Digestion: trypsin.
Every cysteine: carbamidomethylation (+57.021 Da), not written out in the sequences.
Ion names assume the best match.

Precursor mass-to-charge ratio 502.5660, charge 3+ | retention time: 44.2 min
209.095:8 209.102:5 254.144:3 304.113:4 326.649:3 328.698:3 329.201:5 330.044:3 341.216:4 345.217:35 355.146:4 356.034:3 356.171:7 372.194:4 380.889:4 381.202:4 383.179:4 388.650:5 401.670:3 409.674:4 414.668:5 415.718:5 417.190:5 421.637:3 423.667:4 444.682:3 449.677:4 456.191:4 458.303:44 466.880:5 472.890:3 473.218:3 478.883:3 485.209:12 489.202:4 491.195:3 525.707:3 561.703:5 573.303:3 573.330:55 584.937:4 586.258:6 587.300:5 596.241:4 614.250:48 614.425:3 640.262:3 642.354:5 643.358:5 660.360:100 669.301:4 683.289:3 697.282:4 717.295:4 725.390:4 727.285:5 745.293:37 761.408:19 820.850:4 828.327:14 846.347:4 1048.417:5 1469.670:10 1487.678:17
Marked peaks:
b2: 209.102
TSD internal: 304.113
y3: 345.217
b3: 356.171
y7++: 381.202
b7-H2O++: 414.668
b7++: 423.667
y4: 458.303
b4: 485.209
y5: 573.330
a5: 586.258
b5-H2O: 596.241
b5: 614.250
y6-H2O: 642.354
y6: 660.360
a6: 717.295
b6-H2O: 727.285
b6: 745.293
y7: 761.408
b7-H2O: 828.327
b7: 846.347
Suggested sequence: AHFEEMTSDLLGR (near certain)
PTMs: none; Monoisotopic mass: 1504.6980 Da; Intensity explained: 69%; Neutral mass: 1504.676 Da